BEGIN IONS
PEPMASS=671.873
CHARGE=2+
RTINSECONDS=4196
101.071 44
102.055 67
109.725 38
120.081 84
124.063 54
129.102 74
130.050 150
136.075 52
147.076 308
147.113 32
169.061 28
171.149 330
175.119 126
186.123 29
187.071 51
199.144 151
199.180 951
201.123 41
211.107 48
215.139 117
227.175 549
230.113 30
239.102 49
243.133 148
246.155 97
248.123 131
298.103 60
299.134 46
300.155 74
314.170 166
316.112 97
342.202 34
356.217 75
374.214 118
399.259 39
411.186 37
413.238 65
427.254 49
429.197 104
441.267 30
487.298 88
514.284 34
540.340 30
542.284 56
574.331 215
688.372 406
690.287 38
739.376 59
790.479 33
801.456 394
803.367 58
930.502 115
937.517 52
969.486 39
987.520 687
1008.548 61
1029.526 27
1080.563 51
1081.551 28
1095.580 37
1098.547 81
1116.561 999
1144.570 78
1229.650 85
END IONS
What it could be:
  ILEGELNSLQAR (99%)
Molecular formula: C57H99N17O20
Calculated mass: 1341.7252 Da
Bond coverage: 11 of 11
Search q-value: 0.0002
Precursor neutral mass: 1341.731 Da
Order not fixed by the main ion series: none
Fragment annotation:
101.07: Q immonium
102.06: E immonium
169.06: internal-EG-H2O
175.12: y_1
187.07: internal-EG
199.18: a_2
201.12: internal-SL
215.14: internal-LE-CO
227.18: b_2
243.13: internal-LE
246.16: y_2
298.10: internal-EGE-H2O
300.16: internal-LEG
316.11: internal-EGE
356.22: b_3
374.21: y_3
413.24: b_4
429.20: internal-LEGE
487.30: y_4
514.28: a_5
542.28: b_5
574.33: y_5
688.37: y_6
801.46: y_7
930.50: y_8
987.52: y_9
1080.56: b_10-NH3
1098.55: y_10-H2O
1116.56: y_10
1229.65: y_11
Probably co-isolated: VVDLILHM(ox)ASTQ (2+, m/z 671.85): y_1 147.08, b_2 199.14, y_2 248.12, b_3 314.17, b_4 427.25, b_5 540.34, y_6 690.29, b_7 790.48, y_7 803.37, b_8 937.52, b_9 1008.55, b_10 1095.58, y_10 1144.57

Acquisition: The sample originates from Marchantia polymorpha. Experimental condition: run type: fraction series; material: thallus with rhizoids; pooled conditions: Tak-1, Tak-2, Mpfer-1, Mpmri-1; extract: strong cation exchange fractionation; fraction: SCX fraction 6. For digestion, trypsin was used. Instrument = Q Exactive Plus; fragmentation = HCD.